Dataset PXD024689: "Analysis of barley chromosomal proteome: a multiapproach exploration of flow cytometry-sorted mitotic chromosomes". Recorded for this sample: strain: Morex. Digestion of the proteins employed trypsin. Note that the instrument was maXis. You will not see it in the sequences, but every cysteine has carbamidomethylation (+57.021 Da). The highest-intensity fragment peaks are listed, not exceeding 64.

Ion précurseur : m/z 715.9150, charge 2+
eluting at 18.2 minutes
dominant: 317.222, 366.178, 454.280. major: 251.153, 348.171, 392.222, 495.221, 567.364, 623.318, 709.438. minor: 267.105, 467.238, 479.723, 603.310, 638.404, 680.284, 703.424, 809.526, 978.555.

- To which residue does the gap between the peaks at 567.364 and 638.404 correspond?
  Gap: 71.040 | Match: alanine (A) | Residue mass: 71.037

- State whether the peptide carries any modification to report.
  None.

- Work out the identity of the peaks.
  317.222 -> y3 +LGK | 454.280 -> y4 +H | 567.364 -> y5 +L | 638.404 -> y6 +A | 709.438 -> y7 +A | 251.153 -> b2 +HL | 366.178 -> b3 +D | 495.221 -> b4 +E | 623.318 -> b5 +K | 348.171 -> b3-H2O

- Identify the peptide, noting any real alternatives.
  HLDEKVAALHLGK
Conf.: 99%

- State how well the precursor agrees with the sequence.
  The theoretical m/z is 715.9094, which gives an error of +7.9 ppm.

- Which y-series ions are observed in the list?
  y3, y4, y5, y6 and y7.

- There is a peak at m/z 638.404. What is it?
  m/z 638.404: y6, the last 6 residues (ALHLGK), charge 1+.